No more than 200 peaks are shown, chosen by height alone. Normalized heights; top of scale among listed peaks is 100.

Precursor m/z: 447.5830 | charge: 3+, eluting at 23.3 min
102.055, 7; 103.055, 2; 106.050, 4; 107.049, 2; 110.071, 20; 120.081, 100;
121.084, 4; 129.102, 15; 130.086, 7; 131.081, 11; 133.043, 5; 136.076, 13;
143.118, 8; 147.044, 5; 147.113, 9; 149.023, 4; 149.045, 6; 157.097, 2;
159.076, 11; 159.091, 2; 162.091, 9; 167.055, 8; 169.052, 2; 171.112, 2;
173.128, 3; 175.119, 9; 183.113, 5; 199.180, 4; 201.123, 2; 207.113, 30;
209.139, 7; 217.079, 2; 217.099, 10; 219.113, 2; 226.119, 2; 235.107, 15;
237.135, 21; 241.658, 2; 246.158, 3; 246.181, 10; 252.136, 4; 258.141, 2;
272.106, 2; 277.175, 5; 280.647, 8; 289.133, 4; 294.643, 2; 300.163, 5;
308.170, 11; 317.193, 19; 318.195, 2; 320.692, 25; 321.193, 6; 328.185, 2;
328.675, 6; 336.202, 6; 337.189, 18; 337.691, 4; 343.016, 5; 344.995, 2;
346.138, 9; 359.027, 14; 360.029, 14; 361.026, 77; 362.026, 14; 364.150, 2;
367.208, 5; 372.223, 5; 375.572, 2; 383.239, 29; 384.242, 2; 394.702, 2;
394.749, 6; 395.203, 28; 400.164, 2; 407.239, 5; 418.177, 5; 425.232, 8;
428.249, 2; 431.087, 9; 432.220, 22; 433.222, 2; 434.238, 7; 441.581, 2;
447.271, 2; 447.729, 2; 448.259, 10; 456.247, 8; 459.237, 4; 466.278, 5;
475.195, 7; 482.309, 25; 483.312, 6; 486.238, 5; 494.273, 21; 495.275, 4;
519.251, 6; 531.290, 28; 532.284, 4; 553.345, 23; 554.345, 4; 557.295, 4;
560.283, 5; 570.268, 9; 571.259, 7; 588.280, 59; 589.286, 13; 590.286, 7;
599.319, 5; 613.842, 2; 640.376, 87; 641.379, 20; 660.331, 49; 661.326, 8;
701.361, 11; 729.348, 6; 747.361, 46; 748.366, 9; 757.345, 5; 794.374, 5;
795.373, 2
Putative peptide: C(cam)KELGISAVHVK
Estimated confidence: 98%
Modifications: carbamidomethylation on C1
Formula: C58H101N17O17S
Theoretical neutral mass: 1339.7282 Da
Precursor neutral mass: 1339.727 Da
Order not shown by the fragments: C1-K2, L4-G5
Assigned peaks: imm. E = 102.055, imm. H = 110.071, y1-H2O = 129.102, y1-NH3 = 130.086, a1 = 133.043, y1 = 147.113, y4++ = 241.658, y2 = 246.181, b2-NH3 = 272.106, y5++ = 277.175, b2 = 289.133, b5++ = 294.643, internal-AVH = 308.170, y6++ = 320.692, y6++ isotope = 321.193, internal-VHV = 336.202, y3 = 383.239, y3 isotope = 384.242, b7++ = 394.702, internal-SAVH = 395.203, b3-H2O = 400.164, internal-AVHV = 407.239, b3 = 418.177, internal-KELG = 428.249, precursor-H2O+++ = 441.581, y4 = 482.309, y4 isotope = 483.312, y5 = 553.345, y5 isotope = 554.345, a5 = 560.283, b5-H2O = 570.268, b5-NH3 = 571.259, b5 = 588.280, b5 isotope = 589.286, b5 2nd isotope = 590.286, y6 = 640.376, y6 isotope = 641.379, b6 = 701.361

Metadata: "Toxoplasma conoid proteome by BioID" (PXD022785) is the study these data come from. The sample derives from Toxoplasma gondii RH. Sample details: strain: RH Δku80 TATi; material: tachyzoites; treatment: biotin; dose: 150 µM; time: 24 h; medium: ED1 medium in human foreskin fibroblasts; extract: streptavidin pulldown. Proteins were proteolysed with trypsin. The experiment used Q Exactive as its mass spectrometer.